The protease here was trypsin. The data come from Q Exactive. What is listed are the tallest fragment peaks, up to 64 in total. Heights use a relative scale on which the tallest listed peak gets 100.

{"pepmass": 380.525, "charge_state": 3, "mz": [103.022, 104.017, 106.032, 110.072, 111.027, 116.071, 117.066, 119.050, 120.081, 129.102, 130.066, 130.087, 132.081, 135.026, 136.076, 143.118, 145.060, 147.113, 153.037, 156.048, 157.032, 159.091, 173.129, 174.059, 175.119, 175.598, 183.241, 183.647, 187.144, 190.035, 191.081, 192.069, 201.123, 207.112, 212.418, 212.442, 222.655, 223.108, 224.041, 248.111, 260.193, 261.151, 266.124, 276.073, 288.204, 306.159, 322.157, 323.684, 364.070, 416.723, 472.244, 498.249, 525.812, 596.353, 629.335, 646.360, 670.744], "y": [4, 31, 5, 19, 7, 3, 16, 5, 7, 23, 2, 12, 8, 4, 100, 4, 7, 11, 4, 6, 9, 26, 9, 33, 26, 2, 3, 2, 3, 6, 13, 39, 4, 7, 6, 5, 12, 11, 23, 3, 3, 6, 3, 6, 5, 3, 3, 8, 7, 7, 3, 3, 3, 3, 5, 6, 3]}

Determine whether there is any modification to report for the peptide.
No, nothing to report.

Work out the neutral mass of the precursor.
1138.553 Da, which is the difference m/z − 1.00728 multiplied by 3.

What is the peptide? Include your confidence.
1. GSYWSDLRR (0.99)

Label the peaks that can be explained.
136.076 = Imm-Y, 159.091 = Imm-W, 175.119 = y1, 117.066 = a2, 222.655 = y3++, 323.684 = y5++, 416.723 = y6++, 145.060 = b2, 646.360 = y5, 629.335 = y5-NH3, 498.249 = y7++